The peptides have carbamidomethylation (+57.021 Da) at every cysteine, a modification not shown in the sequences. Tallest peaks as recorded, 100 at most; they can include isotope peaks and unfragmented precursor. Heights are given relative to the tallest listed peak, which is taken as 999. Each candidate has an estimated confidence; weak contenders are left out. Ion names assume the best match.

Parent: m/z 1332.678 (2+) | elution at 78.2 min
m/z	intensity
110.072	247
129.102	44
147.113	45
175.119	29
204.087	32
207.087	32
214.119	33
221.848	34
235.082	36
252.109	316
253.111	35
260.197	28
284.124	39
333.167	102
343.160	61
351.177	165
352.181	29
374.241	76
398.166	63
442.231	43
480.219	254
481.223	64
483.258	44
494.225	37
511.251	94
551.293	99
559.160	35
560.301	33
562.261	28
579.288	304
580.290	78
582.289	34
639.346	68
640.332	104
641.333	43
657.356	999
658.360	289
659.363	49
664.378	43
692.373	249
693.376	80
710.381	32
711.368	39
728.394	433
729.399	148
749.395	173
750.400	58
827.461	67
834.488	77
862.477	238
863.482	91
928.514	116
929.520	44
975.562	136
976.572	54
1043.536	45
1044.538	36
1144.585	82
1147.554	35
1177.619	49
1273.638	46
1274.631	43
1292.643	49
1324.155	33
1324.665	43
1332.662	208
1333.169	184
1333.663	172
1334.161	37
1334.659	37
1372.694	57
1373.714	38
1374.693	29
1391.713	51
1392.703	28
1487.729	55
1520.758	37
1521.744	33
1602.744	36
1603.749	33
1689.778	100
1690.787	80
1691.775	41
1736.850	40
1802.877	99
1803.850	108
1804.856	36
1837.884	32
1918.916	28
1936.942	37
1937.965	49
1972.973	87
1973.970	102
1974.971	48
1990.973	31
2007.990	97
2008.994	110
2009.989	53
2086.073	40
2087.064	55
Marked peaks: 147.113 y1; 260.197 y2; 374.241 y3; 560.301 y5; 657.356 y6; 728.394 y7; 827.461 y8; 928.514 y9; 1043.536 y10; 1144.585 y11; 1273.638 y12; 1372.694 y13; 1487.729 y14; 1602.744 y15; 1689.778 y16; 1802.877 y17; 1972.973 y19; 2086.073 y20; 252.109 b2; 351.177 b3; 480.219 b4; 579.288 b5; 692.373 b6; 749.395 b7; 862.477 b8; 975.562 b9; 1177.619 b11; 1292.643 b12; 1391.713 b13; 1520.758 b14; 1736.850 b16; 1837.884 b17; 1936.942 b18; 2007.990 b19; 129.102 y1-H2O; 639.346 y6-H2O; 640.332 y6-NH3; 710.381 y7-H2O; 711.368 y7-NH3; 235.082 b2-NH3; 333.167 b3-H2O; 562.261 b5-NH3; 1374.693 b13-NH3; 1990.973 b19-NH3; 551.293 a5; 664.378 a6; 834.488 a8; 214.119 int. NV; 284.124 int. PGE; 343.160 int. NVE; 398.166 int. PGEN; 442.231 int. NVEV; 511.251 int. PGENL; 110.072 imm(H); 253.111 b2 M+1; 352.181 b3 M+1; 481.223 b4 M+1; 580.290 b5 M+1; 641.333 y6-NH3 M+1; 658.360 y6 M+1; 659.363 y6 M+2; 693.376 b6 M+1; 729.399 y7 M+1; 750.400 b7 M+1; 863.482 b8 M+1; 929.520 y9 M+1; 976.572 b9 M+1; 1044.538 y10 M+1; 1274.631 y12 M+1; 1603.749 y15 M+1; 1690.787 y16 M+1; 1973.970 y19 M+1; 1974.971 y19 M+2; 2008.994 b19 M+1; 2009.989 b19 M+2; 2087.064 y20 M+1
Candidate sequences: {"HNVEVLGILSDDVETDTVAPGENLK": "98%"}
Chemical formula: C114H186N30O43
Monoisotopic mass: 2663.3290 Da
Precursor neutral mass: 2663.341 Da

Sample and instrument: Derived from Homo sapiens. Recorded for this sample: material: liver tissue; method: LC-MS/MS, Q Exactive HF. The digesting enzyme was trypsin. Fragmented by HCD.